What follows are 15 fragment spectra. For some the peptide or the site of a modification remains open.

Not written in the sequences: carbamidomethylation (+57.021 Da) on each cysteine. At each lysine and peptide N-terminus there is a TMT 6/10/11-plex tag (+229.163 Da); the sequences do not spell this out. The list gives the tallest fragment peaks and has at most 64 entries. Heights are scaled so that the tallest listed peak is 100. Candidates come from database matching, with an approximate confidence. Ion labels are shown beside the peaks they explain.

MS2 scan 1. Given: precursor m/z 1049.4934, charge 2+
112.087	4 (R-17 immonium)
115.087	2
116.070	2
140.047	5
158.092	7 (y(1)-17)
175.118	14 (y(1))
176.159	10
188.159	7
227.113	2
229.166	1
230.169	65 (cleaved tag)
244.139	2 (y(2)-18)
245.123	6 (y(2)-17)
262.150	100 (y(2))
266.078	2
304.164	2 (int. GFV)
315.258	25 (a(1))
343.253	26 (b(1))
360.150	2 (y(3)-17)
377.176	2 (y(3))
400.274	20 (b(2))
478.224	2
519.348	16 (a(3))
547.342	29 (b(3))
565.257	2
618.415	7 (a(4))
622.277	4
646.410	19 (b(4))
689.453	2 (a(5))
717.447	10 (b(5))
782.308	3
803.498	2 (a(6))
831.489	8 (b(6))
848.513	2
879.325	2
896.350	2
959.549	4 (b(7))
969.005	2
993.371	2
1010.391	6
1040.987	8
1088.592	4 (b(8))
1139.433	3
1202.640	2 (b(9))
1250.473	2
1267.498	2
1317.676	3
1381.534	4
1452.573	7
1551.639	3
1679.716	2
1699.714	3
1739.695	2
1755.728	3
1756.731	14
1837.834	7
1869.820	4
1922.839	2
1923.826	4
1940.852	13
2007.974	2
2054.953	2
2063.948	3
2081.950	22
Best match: IGFVANQENDCGSPDSR with an M+3 precursor, probability 0.99
Formula: C83[13C]4H136N25[15N]O32S | Backbone bonds with an ion: 12 of 16 | Measured neutral mass: 2096.972 Da (M+3 peak) | Residues the ladder does not order: D10-P14

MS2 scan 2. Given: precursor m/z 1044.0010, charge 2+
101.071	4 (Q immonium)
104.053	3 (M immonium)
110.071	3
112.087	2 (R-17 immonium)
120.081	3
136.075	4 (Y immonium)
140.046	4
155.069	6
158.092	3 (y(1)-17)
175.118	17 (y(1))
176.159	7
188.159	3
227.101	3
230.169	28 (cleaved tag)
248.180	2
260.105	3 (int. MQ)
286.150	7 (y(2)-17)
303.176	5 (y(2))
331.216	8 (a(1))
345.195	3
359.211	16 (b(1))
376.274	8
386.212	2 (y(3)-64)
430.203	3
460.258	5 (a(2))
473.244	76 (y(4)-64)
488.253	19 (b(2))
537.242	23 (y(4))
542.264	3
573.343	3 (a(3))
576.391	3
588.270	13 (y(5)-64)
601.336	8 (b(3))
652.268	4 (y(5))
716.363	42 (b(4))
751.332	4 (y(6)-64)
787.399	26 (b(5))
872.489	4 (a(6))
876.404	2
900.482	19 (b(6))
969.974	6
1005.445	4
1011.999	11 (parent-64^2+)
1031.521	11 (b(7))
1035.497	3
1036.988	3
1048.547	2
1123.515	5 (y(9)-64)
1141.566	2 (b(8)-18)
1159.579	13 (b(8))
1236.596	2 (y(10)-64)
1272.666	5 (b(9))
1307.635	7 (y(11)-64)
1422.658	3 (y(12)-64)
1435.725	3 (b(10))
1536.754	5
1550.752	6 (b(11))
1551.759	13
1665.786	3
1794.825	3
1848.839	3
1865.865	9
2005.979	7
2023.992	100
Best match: EELDAIMQIYN(+0.98)SM(+15.99)QR, probability 0.99
Formula: C85[13C]4H144N21[15N]O31S2 | Backbone bonds with an ion: 13 of 14 | Measured neutral mass: 2085.987 Da | Residues the ladder does not order: S12-M13

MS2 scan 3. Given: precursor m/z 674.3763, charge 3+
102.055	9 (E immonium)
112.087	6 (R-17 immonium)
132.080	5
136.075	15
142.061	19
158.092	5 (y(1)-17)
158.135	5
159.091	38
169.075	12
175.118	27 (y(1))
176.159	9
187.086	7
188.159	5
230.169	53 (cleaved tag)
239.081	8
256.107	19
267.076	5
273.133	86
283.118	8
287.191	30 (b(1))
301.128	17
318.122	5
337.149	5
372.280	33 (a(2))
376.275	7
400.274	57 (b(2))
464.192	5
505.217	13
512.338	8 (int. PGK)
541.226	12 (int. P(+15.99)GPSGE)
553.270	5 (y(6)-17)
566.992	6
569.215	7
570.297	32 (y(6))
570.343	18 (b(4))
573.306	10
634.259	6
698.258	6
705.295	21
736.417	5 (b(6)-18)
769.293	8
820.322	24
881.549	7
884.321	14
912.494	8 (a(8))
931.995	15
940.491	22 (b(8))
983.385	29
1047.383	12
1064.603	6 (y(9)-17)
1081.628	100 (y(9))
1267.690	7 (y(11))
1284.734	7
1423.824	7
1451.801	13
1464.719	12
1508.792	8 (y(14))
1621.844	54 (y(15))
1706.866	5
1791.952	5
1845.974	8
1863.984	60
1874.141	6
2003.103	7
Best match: GLP(+15.99)GPSGEPGKP(+15.99)GPAGR, probability 0.70
Measured neutral mass: 2020.107 Da

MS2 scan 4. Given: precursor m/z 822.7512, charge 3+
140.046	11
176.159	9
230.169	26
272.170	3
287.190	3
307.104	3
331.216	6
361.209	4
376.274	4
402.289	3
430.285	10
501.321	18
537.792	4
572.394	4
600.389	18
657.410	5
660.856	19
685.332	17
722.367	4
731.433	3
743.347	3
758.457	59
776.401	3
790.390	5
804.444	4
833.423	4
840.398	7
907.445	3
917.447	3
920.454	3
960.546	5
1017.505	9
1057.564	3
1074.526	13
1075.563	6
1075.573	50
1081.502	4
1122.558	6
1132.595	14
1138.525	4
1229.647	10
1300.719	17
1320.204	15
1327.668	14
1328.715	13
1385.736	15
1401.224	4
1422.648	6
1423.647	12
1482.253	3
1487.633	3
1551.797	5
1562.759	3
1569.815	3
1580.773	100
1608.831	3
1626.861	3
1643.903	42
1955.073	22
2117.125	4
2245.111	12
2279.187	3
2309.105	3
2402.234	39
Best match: not identified
Measured neutral mass: 2465.232 Da

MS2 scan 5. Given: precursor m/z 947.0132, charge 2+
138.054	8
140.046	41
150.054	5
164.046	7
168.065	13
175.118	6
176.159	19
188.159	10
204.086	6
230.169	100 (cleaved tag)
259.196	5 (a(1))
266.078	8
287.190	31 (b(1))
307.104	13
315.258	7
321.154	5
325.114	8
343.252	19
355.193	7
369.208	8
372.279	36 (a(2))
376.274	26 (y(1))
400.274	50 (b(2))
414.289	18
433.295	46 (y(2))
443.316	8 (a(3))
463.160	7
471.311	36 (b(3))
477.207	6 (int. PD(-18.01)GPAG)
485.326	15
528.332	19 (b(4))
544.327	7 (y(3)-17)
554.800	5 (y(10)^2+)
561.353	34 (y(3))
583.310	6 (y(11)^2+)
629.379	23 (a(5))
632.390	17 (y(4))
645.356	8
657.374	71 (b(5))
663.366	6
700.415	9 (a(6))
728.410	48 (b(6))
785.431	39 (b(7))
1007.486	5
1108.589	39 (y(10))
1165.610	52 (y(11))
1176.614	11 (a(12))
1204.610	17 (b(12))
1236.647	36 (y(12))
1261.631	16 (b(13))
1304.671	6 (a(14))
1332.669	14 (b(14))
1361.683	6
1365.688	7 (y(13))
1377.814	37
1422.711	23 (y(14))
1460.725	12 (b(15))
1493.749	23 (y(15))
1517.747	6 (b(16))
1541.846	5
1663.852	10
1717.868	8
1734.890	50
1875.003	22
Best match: GIAGEAGPD(-18.01)GPAGAQGK, probability 0.85
Formula: C76[13C]8H135N21[15N]2O26 | Backbone bonds with an ion: 12 of 16 | Measured neutral mass: 1892.012 Da | Residues the ladder does not order: P8-A12

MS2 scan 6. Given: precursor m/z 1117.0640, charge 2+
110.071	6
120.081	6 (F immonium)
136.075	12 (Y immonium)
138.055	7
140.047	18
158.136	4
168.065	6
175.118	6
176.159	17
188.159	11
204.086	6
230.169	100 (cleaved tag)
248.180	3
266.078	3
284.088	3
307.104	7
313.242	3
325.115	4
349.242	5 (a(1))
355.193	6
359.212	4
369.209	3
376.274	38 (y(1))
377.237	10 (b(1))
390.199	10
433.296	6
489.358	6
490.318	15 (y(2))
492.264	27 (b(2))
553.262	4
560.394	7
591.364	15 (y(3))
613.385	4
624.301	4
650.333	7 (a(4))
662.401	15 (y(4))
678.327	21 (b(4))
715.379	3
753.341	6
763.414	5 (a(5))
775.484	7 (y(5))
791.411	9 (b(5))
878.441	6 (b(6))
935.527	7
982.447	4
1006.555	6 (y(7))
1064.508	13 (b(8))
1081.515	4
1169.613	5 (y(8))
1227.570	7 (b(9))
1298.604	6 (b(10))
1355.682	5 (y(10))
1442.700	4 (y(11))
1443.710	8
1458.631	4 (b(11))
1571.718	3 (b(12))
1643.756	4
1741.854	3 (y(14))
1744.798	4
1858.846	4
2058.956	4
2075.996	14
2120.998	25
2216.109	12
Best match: FN(+0.98)GELSGEYACLATNK, probability 0.99
Formula: C92[13C]8H155N21[15N]2O32S | Backbone bonds with an ion: 13 of 15 | Measured neutral mass: 2232.113 Da | Residues the ladder does not order: G3-E4, G7-E8

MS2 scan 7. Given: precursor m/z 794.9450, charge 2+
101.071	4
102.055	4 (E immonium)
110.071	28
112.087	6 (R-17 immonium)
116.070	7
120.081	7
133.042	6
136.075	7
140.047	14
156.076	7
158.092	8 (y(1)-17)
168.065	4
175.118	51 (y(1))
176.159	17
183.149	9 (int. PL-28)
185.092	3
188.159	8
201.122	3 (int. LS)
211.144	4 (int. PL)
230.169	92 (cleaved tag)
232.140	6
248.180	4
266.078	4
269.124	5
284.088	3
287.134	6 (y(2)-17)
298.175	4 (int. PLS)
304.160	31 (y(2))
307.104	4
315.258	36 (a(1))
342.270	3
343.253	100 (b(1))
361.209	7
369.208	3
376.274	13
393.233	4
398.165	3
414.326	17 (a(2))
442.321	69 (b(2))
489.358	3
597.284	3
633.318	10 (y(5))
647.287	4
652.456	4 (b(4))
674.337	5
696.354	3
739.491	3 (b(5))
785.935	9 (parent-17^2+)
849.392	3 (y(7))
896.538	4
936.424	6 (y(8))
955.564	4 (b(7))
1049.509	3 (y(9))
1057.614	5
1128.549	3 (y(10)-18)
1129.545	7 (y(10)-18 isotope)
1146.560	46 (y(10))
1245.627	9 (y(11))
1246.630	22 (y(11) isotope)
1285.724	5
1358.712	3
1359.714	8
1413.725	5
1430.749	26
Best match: LVPLSSETVEER with an M+1 precursor, probability 0.99
Formula: C66[13C]4H119N16[15N]O24 | Backbone bonds with an ion: 8 of 11 | Measured neutral mass: 1587.875 Da (M+1 peak) | Residues the ladder does not order: S6-E7, T8-E10

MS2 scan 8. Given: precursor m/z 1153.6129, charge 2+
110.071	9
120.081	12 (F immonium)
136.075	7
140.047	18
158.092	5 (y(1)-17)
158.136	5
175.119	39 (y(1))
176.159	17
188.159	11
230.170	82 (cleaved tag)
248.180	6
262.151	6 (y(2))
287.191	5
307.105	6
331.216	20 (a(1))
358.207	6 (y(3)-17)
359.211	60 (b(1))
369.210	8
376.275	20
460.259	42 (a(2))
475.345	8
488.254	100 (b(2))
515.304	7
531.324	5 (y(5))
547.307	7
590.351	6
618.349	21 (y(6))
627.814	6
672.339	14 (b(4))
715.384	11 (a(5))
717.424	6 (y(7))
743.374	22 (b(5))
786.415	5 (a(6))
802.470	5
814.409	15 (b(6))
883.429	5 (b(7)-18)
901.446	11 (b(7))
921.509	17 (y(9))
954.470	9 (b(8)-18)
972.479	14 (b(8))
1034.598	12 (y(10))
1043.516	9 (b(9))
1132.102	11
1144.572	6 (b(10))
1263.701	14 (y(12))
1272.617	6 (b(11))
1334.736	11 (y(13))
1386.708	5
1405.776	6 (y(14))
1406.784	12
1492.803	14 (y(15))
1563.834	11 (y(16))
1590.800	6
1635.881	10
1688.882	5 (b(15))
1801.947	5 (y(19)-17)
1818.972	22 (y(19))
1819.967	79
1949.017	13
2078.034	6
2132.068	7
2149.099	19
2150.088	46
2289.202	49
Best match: EEPSAASAATQLGFVSGVISR, probability 0.99
Formula: C97[13C]4H165N26[15N]O34 | Backbone bonds with an ion: 16 of 20 | Measured neutral mass: 2305.211 Da | Residues the ladder does not order: P3-S4, G13-F14, G17-I19

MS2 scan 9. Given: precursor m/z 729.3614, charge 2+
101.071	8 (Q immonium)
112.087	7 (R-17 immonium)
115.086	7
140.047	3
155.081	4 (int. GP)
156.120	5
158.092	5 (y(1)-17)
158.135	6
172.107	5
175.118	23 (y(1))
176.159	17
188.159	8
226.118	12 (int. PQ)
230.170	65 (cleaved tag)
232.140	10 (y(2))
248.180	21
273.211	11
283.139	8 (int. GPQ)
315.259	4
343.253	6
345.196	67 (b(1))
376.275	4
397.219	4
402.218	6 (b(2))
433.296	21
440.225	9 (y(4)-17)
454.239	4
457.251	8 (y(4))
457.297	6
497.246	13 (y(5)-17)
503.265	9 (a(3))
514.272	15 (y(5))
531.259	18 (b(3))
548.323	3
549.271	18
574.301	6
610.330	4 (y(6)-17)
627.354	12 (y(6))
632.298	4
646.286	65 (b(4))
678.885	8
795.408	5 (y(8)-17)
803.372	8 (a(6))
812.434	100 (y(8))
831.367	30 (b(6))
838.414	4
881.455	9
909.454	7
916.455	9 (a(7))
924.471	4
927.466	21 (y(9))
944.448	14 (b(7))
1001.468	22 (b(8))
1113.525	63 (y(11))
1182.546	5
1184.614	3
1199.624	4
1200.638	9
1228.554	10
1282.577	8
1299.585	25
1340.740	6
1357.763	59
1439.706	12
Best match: DGEN(+0.98)GQIGPQGR, probability 0.99
Formula: C56[13C]4H97N18[15N]O23 | Backbone bonds with an ion: 9 of 11 | Measured neutral mass: 1456.708 Da | Residues the ladder does not order: G5-Q6, P9-Q10

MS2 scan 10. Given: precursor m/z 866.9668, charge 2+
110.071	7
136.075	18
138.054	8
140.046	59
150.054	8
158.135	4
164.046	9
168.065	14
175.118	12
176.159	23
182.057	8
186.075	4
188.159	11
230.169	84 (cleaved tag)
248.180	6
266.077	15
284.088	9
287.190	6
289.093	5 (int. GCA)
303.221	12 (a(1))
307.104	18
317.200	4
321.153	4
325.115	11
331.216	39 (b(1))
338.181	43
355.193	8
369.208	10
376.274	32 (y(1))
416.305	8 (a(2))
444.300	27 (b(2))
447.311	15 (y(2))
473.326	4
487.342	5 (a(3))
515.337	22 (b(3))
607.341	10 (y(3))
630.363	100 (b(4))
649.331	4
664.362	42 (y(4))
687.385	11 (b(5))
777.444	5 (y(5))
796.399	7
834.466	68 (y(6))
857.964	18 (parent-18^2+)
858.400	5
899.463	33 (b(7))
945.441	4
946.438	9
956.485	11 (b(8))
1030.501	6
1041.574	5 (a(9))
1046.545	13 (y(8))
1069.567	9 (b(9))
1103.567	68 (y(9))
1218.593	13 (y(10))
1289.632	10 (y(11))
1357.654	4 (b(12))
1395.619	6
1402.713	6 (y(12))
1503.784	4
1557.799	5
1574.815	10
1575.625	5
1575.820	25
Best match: TLADGPN(+0.98)GIGCAK, probability 0.99
Formula: C68[13C]8H127N17[15N]2O24S | Backbone bonds with an ion: 11 of 12 | Measured neutral mass: 1731.919 Da | Residues the ladder does not order: P6-N7

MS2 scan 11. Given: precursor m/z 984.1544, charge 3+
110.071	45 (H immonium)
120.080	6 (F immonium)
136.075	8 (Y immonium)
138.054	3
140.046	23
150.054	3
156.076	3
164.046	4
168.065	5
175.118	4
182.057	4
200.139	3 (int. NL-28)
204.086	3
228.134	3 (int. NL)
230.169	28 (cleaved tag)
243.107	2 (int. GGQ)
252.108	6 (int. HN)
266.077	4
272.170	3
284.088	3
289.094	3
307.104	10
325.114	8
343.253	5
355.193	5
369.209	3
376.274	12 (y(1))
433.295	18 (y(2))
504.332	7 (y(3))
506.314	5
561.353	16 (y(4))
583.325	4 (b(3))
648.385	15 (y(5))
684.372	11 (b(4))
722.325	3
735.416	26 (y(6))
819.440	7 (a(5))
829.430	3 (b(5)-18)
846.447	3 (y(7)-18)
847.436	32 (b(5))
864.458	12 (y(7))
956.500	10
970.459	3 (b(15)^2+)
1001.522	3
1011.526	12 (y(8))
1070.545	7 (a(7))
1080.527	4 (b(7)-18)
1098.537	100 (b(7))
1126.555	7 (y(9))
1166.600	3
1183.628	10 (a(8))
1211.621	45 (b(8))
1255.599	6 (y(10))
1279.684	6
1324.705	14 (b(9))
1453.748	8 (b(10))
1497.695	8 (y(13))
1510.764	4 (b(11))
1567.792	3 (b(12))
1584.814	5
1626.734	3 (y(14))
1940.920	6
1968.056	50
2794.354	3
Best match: E(-18.01)IETYHNLLEGGQEDFESSGAGK, probability 0.45 / EIE(-18.01)TYHNLLEGGQEDFESSGAGK, probability 0.45
Measured neutral mass: 2949.441 Da

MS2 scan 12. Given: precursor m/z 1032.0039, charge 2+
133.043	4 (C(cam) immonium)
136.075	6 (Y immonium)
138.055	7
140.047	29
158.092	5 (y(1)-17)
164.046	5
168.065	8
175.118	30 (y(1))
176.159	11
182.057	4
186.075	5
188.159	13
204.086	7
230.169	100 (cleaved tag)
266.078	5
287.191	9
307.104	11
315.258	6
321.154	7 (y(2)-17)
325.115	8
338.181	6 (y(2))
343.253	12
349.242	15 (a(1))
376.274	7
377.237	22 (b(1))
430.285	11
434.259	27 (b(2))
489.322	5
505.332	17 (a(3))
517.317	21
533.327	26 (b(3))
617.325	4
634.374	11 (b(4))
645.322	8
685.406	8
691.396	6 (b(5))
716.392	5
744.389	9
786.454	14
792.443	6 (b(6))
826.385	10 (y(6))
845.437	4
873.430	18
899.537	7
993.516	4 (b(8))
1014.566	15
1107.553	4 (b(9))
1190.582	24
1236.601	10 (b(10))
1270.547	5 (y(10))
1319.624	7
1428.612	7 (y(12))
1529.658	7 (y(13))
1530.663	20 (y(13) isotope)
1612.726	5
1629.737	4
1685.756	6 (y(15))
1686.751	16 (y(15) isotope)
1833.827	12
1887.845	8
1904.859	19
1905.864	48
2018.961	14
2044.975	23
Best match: FGVTGTSNNECSQIYR with an M+1 precursor, probability 0.90
Formula: C84[13C]4H137N24[15N]O30S | Backbone bonds with an ion: 11 of 15 | Measured neutral mass: 2061.993 Da (M+1 peak) | Residues the ladder does not order: S7-N8, C11-I14

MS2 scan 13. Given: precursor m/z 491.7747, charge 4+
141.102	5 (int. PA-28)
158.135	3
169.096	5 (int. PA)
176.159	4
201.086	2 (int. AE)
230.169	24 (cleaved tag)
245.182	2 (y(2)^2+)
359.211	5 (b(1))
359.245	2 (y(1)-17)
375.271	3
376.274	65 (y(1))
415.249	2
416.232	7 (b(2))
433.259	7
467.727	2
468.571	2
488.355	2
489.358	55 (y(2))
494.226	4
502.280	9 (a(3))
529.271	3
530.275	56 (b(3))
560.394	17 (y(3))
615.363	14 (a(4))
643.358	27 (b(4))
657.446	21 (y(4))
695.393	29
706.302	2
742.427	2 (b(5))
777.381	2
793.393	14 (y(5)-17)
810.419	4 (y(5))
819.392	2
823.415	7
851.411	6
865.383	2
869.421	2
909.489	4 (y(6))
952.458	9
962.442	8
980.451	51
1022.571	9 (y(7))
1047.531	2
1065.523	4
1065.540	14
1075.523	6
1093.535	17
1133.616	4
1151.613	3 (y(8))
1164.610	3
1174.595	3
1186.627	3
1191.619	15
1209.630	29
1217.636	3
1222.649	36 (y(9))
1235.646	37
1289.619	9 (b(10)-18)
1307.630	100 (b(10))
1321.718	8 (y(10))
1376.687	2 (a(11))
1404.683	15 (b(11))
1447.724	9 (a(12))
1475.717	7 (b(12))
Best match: EGNLVAEIVDPALK and a calcium ion in place of two protons (+37.947 Da), position not fixed by the fragments, probability 0.90
Measured neutral mass: 1963.070 Da

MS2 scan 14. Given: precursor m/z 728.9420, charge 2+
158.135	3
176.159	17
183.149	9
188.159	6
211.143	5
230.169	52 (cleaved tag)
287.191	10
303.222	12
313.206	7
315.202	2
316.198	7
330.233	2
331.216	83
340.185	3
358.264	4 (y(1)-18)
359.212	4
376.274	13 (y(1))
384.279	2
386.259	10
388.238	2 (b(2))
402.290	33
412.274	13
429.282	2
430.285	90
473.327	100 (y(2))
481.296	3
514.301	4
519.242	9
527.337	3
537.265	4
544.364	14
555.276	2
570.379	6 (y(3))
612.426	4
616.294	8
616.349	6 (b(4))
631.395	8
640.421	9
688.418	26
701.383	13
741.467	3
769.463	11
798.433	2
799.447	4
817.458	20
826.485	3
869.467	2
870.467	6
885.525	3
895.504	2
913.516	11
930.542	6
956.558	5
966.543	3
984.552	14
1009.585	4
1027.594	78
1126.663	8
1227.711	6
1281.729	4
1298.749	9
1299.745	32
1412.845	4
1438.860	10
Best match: SALDAPTPPK with an M+2 precursor, probability 0.30 / TVSAEPGIPK, probability 0.05
Measured neutral mass: 1455.869 Da (M+2 peak)

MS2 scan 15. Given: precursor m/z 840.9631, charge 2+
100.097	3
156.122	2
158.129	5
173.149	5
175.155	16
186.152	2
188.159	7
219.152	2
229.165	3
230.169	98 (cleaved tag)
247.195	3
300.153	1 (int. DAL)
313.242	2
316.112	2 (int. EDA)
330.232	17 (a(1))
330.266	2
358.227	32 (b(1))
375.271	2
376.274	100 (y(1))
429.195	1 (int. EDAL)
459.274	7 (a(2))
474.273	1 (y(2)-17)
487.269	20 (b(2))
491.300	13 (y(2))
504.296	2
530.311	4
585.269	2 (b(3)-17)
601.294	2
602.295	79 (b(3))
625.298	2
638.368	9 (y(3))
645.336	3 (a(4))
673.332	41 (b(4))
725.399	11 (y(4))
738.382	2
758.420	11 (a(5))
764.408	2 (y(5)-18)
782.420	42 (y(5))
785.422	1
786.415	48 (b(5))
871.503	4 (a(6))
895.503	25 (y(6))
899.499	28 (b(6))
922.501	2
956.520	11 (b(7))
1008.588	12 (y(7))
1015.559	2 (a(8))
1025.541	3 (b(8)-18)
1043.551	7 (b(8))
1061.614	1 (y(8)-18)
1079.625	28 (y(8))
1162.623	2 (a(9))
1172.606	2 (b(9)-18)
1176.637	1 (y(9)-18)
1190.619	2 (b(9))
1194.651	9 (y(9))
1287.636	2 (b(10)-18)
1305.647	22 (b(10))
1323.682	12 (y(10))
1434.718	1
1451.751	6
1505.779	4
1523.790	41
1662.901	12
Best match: QEDALLGSFDK, probability 0.99
Formula: C69[13C]8H123N15[15N]2O24 | Backbone bonds with an ion: 10 of 10 | Measured neutral mass: 1679.912 Da | Residues the ladder does not order: none

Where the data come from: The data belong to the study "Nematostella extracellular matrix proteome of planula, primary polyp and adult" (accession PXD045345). Sample from Nematostella vectensis. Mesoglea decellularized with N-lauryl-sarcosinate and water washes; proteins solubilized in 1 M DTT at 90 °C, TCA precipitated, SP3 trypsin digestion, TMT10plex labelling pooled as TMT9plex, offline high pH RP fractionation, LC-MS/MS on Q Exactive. Proteins were digested with trypsin. Data acquired on Q Exactive.